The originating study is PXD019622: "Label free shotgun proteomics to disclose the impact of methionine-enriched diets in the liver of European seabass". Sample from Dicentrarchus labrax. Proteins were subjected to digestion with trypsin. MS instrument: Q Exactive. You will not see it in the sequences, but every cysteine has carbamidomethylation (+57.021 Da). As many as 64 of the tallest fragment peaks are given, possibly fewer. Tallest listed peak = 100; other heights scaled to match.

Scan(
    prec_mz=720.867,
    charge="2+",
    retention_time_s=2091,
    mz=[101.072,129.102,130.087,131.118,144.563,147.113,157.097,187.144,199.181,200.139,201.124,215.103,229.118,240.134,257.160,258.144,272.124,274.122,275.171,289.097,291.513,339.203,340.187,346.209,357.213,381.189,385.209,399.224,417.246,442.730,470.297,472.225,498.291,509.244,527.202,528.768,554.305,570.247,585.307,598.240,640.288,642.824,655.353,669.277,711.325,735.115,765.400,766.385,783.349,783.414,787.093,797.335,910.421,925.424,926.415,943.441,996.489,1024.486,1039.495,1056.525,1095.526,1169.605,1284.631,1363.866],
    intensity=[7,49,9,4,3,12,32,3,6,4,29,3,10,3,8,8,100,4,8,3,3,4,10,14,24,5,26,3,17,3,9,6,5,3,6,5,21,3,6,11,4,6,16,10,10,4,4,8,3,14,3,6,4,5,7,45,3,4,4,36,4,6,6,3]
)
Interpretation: GVDILCQTHAAQK (confidence 99%)
Formula: C60H101N19O20S | Monoisotopic mass: 1439.7191 Da | Share of listed intensity explained: 84% | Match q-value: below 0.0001 | Source protein: Bcl-2-like protein 15 (A0A8C4HGK2) | Protein positions: 78-90 | Organism: Dicentrarchus labrax
What each peak is: 101.072 -> immonium Q, 129.102 -> a2, 130.087 -> y1-NH3, 147.113 -> y1, 157.097 -> b2, 201.124 -> int DI-CO, 215.103 -> int VD, 229.118 -> int DI, 257.160 -> y2-H2O, 258.144 -> y2-NH3, 272.124 -> b3, 274.122 -> int LC, 275.171 -> y2, 289.097 -> int CQ, 346.209 -> y3, 357.213 -> a4, 381.189 -> int THAA, 385.209 -> b4, 417.246 -> y4, 470.297 -> a5, 472.225 -> y8^2+, 498.291 -> b5, 527.202 -> int CQTH, 528.768 -> y9^2+, 554.305 -> y5, 585.307 -> y10^2+, 642.824 -> y11^2+, 655.353 -> y6, 765.400 -> y7-H2O, 766.385 -> y7-NH3, 783.414 -> y7, 925.424 -> y8-H2O, 926.415 -> y8-NH3, 943.441 -> y8, 996.489 -> a9, 1024.486 -> b9, 1039.495 -> y9-NH3, 1056.525 -> y9, 1095.526 -> b10, 1169.605 -> y10, 1284.631 -> y11